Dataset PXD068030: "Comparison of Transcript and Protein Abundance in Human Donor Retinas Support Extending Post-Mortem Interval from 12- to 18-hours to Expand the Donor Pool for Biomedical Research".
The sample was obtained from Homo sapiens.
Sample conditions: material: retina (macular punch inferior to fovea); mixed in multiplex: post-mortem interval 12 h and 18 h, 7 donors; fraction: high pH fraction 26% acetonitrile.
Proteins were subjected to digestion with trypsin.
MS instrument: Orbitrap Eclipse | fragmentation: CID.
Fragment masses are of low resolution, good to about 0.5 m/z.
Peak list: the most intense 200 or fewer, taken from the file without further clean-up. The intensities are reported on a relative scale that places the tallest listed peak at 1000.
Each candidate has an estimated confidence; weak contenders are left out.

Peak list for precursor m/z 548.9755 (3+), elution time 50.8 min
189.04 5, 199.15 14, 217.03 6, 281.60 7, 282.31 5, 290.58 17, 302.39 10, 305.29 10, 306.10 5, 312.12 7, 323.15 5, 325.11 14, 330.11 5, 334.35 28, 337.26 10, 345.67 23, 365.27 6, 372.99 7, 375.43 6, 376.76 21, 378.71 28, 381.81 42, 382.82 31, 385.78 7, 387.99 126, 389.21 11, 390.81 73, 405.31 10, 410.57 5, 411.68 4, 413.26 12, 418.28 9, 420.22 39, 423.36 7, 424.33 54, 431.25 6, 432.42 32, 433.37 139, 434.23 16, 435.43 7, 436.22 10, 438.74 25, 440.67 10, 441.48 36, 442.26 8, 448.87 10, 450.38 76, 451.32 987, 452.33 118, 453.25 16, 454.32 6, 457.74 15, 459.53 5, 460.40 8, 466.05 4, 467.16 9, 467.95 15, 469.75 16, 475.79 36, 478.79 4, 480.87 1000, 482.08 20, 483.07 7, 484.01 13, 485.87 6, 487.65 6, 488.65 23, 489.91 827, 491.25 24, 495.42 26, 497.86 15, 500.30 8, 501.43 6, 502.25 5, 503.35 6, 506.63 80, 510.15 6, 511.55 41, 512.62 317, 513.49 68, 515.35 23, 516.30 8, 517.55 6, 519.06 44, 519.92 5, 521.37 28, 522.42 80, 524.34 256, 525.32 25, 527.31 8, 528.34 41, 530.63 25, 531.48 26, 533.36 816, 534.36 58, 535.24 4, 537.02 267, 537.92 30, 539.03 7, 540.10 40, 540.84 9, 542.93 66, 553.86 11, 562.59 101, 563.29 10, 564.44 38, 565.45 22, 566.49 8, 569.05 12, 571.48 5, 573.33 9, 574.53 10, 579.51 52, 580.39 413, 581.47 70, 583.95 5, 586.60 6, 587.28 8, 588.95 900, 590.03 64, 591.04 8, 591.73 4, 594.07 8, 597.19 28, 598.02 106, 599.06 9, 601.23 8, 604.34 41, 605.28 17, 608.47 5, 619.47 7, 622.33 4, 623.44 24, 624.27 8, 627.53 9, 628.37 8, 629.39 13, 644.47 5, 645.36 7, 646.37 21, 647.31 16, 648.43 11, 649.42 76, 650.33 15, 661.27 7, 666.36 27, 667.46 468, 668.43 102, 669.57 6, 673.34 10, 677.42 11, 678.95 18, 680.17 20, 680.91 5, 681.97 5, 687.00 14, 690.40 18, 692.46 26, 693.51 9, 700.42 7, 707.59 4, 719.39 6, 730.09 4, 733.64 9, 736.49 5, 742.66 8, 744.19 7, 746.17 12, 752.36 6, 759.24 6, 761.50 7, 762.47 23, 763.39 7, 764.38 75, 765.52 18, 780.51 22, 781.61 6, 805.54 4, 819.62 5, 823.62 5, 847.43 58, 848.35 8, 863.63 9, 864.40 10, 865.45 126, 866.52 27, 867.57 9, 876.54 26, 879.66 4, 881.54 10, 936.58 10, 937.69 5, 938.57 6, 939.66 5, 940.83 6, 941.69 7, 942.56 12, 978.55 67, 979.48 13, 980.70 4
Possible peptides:
#1 (+304.21)-ADIC(+57.02)TLSEK(+304.21) - 99%
Mods: a TMTpro tag on the N-terminus, carbamidomethylation on C4 and a TMTpro tag on K9
Molecular formula: C58[13C]14H123N13[15N]4O23S
Calculated mass: 1643.9050 Da
Matched intensity: 67%
Bond coverage: 7 of 8
Protein's organism: Homo sapiens
Fragment matches:
m/z 390.81: y4++
m/z 433.37: b5++ or y1-H2O
m/z 451.32: y1
m/z 452.33: y1 iso1
m/z 480.87: b6-H2O++
m/z 489.91: b6++
m/z 491.25: b2
m/z 521.37: y6++
m/z 524.34: b7-H2O++
m/z 533.36: b7++
m/z 580.39: y2
m/z 581.47: y2 iso1
m/z 588.95: b8-H2O++
m/z 598.02: b8++
m/z 604.34: b3
m/z 605.28: b3 iso1
m/z 649.42: y3-H2O
m/z 650.33: y3-H2O iso1
m/z 667.46: y3
m/z 668.43: y3 iso1
m/z 764.38: b4
m/z 765.52: b4 iso1
m/z 780.51: y4
m/z 781.61: y4 iso1
m/z 847.43: b5-H2O
m/z 848.35: b5-H2O iso1
m/z 865.45: b5
m/z 866.52: b5 iso1
m/z 978.55: b6
m/z 979.48: b6 iso1